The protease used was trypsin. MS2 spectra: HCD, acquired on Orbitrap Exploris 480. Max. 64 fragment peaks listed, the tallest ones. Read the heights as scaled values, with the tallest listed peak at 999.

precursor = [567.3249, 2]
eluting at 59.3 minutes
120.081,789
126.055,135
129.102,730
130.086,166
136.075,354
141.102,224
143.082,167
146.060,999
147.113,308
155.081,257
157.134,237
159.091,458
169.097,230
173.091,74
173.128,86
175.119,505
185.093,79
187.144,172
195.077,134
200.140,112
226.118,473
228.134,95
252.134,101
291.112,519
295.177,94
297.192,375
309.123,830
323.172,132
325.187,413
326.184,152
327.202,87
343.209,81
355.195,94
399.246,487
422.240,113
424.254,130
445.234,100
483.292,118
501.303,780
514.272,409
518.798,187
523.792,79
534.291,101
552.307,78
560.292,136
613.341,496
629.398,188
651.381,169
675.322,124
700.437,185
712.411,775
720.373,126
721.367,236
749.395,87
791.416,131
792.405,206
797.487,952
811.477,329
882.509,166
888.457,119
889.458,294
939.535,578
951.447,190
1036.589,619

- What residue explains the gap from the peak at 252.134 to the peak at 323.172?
  A gap of 71.038 fits alanine (A), residue mass 71.037.

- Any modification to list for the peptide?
  None.

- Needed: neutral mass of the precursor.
  The calculation (m/z − 1.00728) × 2 returns 1132.635 Da.

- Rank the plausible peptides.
  PPGAVVVGNPAR 99%

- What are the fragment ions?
  y1 175.12
y3 343.21
y5 514.27
y6 613.34
y7 712.41
y8 811.48
y9 882.51
y10 939.54
y11 1036.59
y11²⁺ 518.80
b3 252.13
b4 323.17
b5 422.24
y3-NH3 326.18
a4 295.18
PGA internal 226.12
GAV internal 228.13
PGAV internal 325.19
GAVV internal 327.20
PGAVV internal 424.25

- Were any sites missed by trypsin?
  None present.

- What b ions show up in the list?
  b3, b4 and b5.

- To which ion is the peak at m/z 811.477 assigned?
  m/z 811.477 is labelled y8, which refers to the last 8 residues (VVVGNPAR), charge 1+.

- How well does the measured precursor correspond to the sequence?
  Referenced to the computed m/z of 567.3249, the error is 0.0 ppm.